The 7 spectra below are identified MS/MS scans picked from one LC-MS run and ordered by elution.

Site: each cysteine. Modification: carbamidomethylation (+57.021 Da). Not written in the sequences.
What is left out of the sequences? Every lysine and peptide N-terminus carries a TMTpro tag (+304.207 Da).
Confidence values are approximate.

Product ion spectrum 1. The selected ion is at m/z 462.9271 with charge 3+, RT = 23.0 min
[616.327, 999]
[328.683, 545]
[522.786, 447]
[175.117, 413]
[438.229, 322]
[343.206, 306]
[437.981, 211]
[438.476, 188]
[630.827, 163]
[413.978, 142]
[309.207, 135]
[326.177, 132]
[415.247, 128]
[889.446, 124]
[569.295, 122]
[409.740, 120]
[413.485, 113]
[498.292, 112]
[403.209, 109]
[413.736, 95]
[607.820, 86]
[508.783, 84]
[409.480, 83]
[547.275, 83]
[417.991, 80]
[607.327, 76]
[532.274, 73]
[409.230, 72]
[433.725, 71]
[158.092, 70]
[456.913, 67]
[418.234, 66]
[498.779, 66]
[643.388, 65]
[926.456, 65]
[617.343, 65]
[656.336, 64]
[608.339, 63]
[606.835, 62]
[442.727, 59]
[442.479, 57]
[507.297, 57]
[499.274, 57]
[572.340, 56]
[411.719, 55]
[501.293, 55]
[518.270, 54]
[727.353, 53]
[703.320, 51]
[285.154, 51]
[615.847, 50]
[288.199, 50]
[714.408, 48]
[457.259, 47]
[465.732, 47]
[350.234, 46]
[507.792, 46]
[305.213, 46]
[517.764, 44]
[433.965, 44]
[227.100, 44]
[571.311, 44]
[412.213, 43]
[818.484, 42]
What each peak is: y1 = 175.117 | y3 = 343.206 | y5 = 569.295 | y5 2+ = 285.154 | y6 = 656.336 | y7 = 727.353 | y10 = 926.456 | b6 = 818.484 | b6 2+ = 409.740 | b8 2+ = 522.786 | b9 2+ = 571.311 | b10 2+ = 606.835 | y1-NH3 = 158.092 | y3-NH3 = 326.177 | b3-NH3 = 572.340 | b4-NH3 = 643.388 | b5-NH3 = 714.408 | precursor-NH3 3+ = 457.259 | whole tag = 305.213
Assignment: RGAAASPEPAR (very strong, 99%)
Mods: only the fixed ones

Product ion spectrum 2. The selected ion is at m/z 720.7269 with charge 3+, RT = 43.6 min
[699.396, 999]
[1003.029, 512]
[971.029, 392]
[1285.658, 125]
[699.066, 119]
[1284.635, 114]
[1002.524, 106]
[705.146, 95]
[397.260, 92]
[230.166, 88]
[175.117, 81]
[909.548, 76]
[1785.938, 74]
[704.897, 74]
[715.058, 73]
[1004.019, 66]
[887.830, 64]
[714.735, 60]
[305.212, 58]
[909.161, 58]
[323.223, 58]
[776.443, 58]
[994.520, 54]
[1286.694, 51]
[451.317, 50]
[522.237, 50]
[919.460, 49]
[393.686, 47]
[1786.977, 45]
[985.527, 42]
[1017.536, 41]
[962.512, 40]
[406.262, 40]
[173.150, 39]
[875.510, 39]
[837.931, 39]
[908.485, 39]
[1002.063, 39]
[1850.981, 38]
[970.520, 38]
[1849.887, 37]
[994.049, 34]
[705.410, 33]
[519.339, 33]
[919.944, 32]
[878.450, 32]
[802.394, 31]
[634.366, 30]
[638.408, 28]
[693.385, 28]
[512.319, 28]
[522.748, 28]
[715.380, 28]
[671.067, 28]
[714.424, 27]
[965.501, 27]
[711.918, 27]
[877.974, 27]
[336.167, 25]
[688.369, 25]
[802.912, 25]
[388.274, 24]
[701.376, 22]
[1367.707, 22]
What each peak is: y1 = 175.117 | y4 2+ = 397.260 | y8 = 1285.658 | y12 2+ = 877.974 | b1 = 406.262 | b2 = 519.339 | b4 = 776.443 | b5 = 875.510 | y9-NH3 = 1367.707 | precursor-CH4SO 3+ = 699.396 | precursor-H2O 3+ = 714.735 | precursor-NH3 3+ = 715.058 | whole tag = 305.212
Assignment: TLQEVTEM(+15.99)DSVKR (strong, 90%)
Mods: oxidation on M8

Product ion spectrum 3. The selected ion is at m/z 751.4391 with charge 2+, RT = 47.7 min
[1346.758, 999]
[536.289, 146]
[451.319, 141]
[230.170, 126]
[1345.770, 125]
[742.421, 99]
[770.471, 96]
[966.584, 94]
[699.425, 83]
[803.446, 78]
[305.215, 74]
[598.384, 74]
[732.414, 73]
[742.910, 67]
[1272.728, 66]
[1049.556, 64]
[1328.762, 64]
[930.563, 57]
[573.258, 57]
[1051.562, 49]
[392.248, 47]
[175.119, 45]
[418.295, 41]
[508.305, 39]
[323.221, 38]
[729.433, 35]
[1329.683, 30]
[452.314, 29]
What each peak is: y1 = 451.319 | y2 = 598.384 | y3 = 699.425 | y4 = 770.471 | y6 = 966.584 | b1 = 392.248 | b3 = 536.289 | b5 = 732.414 | b6 = 803.446 | b8 = 1051.562 | a3 = 508.305 | precursor-H2O 2+ = 742.421
Assignment: SGSPVATFK (very strong, 99%)
Mods: only the fixed ones

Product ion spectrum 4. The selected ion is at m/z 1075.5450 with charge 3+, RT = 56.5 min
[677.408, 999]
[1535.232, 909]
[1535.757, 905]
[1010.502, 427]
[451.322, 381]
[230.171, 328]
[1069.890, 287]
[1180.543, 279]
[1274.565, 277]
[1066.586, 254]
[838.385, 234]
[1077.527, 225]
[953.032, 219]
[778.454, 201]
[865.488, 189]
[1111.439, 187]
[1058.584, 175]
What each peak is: y1 = 451.322 | y3 = 677.408 | y4 = 778.454 | y5 = 865.488 | b12 2+ = 1010.502 | y7-H2O = 1058.584
Assignment: SDSEDICLFTKDEPNSTPEK (strong, 90%)
Mods: only the fixed ones

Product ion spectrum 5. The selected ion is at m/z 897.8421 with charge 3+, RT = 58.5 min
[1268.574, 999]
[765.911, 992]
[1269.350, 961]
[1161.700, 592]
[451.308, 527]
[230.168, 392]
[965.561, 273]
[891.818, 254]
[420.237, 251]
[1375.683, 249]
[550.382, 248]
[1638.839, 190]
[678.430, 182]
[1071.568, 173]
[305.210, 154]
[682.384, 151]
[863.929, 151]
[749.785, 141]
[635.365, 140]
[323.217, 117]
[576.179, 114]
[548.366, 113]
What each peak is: y1 = 451.308 | y2 = 550.382 | y3 = 678.430 | y8 = 1161.700 | b1 = 420.237 | b8 2+ = 765.911 | b14 2+ = 1071.568 | internal DSK = 635.365 | whole tag = 305.210
Assignment: DVYVDSKDPVSSLQVK (strong, 90%)
Mods: only the fixed ones

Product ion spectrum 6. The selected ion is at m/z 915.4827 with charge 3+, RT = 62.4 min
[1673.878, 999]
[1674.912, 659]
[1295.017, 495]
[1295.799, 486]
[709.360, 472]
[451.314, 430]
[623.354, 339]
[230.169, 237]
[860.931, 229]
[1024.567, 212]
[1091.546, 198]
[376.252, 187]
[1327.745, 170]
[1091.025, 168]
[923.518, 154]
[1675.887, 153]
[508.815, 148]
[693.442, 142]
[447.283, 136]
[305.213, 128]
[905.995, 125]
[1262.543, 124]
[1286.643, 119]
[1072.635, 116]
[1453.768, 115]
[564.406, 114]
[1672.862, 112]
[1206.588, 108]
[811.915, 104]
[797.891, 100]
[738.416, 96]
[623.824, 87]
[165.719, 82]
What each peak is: y1 = 451.314 | y2 = 564.406 | y3 = 693.442 | y5 = 923.518 | y6 = 1024.567 | y9 = 1327.745 | b6 2+ = 508.815 | b10 2+ = 709.360 | b13 2+ = 860.931 | b17 2+ = 1091.025 | whole tag = 305.213
Assignment: IVDRIDNDGDGFVTTEELK (strong, 90%)
Mods: only the fixed ones

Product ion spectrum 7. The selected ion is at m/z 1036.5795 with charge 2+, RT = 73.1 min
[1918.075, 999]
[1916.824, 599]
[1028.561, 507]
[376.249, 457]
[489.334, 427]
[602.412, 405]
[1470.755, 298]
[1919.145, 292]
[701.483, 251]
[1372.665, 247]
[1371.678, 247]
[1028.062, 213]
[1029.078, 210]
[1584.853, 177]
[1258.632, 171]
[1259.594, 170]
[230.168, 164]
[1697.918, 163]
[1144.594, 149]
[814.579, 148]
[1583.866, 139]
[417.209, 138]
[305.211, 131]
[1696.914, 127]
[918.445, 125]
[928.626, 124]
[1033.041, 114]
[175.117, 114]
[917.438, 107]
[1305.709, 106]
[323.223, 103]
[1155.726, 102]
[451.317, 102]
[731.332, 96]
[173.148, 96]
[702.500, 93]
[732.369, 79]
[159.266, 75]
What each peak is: y1 = 175.117 | y3 = 417.209 | y6 = 731.332 | y8 = 917.438 | y11 = 1258.632 | y12 = 1371.678 | y13 = 1470.755 | y14 = 1583.866 | y15 = 1696.914 | b1 = 376.249 | b2 = 489.334 | b3 = 602.412 | b4 = 701.483 | b5 = 814.579 | b6 = 928.626 | b8 = 1155.726 | precursor-NH3 2+ = 1028.062 | whole tag = 305.211 | y8 isotope = 918.445 | precursor-NH3 2+ isotope = 1028.561 | y15 isotope = 1697.918
Assignment: ALIVLNNLSVNAENQR (very strong, 99%)
Mods: only the fixed ones

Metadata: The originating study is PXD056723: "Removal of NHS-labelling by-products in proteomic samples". Organisms in this study: Homo sapiens and Bos taurus. The study develops a post-labelling treatment to reverse over-labelling of serine, threonine and tyrosine residues by NHS-ester isobaric (TMT) reagents, aiming to improve identification and quantitation. A BSA/casein digest was treated with methanol, ammonium hydroxide, hydroxylamine or methylamine, and TMTpro-labelled Expi293 human cell peptides were quenched with Tris, hydroxylamine or methylamine, then pooled and phospho-enriched to test compatibility with phosphopeptides. enzyme=trypsin. Acquired on Orbitrap Ascend with HCD.